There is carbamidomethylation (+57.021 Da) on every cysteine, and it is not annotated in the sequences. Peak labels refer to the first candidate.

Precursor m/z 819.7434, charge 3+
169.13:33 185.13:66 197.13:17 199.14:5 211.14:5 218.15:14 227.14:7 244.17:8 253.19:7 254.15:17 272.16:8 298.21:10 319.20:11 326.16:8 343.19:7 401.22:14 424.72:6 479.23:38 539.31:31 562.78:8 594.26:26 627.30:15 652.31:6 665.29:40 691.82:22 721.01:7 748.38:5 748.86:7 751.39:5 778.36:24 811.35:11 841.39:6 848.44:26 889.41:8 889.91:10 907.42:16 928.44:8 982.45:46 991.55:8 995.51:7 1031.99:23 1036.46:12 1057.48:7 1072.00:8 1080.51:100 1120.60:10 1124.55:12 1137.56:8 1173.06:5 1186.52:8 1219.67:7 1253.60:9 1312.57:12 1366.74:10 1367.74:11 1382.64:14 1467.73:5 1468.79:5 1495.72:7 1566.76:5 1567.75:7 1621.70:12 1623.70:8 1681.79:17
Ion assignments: 218.15 = y2+ | 319.20 = y3+ | 479.23 = y4+ | 594.26 = y5+ | 665.29 = y6+ | 907.42 = y8+ | 1036.46 = y9+ | 1312.57 = y11+ | 1621.70 = y14+ | 811.35 = y14++ | 889.41 = y15++ | 982.45 = y16++ | 1031.99 = y17++ | 1080.51 = y18++ | 185.13 = b2+ | 298.21 = b3+ | 1072.00 = y18-NH3++ | 169.13 = int(PV-CO) | 197.13 = int(PV) | 211.14 = int(LP) | 539.31 = int(PVWR) | 889.91 = y15++ isotope
Top candidate: LALPVWRPPDFEEELADCTAK (prob. 0.99)
Share of listed intensity explained: 58% | Bonds covered: 14 of 20 | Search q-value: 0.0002 | Order not fixed by the main ion series: L1-A2, P8-D10, F11-E12, E14-L15, A20-K21

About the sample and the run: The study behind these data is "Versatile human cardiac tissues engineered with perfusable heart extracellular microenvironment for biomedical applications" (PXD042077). The analysed material came from Sus scrofa domesticus. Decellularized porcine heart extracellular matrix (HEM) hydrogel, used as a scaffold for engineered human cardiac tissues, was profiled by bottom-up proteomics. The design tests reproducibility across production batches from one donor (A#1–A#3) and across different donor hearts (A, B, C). Experimental condition: material: decellularized heart extracellular matrix hydrogel. Digestion enzyme: trypsin. Fragmentation by HCD; spectra measured on Q Exactive HF.